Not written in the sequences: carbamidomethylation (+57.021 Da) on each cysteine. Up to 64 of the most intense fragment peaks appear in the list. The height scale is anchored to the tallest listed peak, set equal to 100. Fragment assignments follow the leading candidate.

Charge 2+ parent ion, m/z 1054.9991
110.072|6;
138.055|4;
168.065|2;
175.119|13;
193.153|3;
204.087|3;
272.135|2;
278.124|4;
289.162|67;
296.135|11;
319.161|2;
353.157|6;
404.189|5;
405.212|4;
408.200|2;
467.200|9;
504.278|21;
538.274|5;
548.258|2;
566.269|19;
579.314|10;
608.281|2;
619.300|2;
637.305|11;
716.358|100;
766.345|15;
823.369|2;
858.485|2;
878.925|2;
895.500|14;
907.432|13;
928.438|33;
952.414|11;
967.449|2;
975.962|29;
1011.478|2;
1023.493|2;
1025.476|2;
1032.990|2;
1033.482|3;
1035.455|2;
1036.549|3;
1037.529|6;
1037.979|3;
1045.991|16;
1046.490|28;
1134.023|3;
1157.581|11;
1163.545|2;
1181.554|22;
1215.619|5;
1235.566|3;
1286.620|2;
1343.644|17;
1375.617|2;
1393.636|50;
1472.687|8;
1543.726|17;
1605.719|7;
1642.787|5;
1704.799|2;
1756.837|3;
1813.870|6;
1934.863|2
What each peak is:
110.072 imm(H)
175.119 y_1
278.124 b_3-H2O
296.135 b_3
353.157 b_4
405.212 y_3
408.200 int HGNV
467.200 b_5
504.278 y_4
538.274 a_6
548.258 b_6-H2O
566.269 b_6
619.300 y_5
637.305 b_7
716.358 y_6
766.345 b_8
823.369 b_9
878.925 y_16^2
907.432 y_17^2
928.438 y_8
952.414 b_10
967.449 y_18-NH3^2
975.962 y_18^2
1011.478 y_19^2
1035.455 b_11-H2O
1045.991 parent-H2O^2
1046.490 parent-NH3^2
1157.581 y_10
1163.545 b_12-H2O
1181.554 b_12
1286.620 y_11
1343.644 y_12
1375.617 b_14-H2O
1393.636 b_14
1472.687 y_13
1543.726 y_14
1605.719 b_16
1642.787 y_15
1756.837 y_16
1813.870 y_17
1934.863 b_19
Peptide call: SAHGNVAEGETKPDPDVTER
Certainty: 0.99
Precursor error: +3.1 ppm
Matched intensity: 78%
Bonds covered: 16 of 19
Protein match: Hemopexin (HPX, P02790)
Residues: 30-49
Protein's organism: Homo sapiens
Precursor neutral mass: 2107.984 Da

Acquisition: The sample was taken from Homo sapiens. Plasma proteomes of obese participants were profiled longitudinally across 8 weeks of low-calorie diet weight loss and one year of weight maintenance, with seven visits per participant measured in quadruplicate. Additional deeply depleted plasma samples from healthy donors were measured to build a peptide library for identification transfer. Conditions of this sample: material: blood plasma. Tandem mass spectra were obtained by HCD.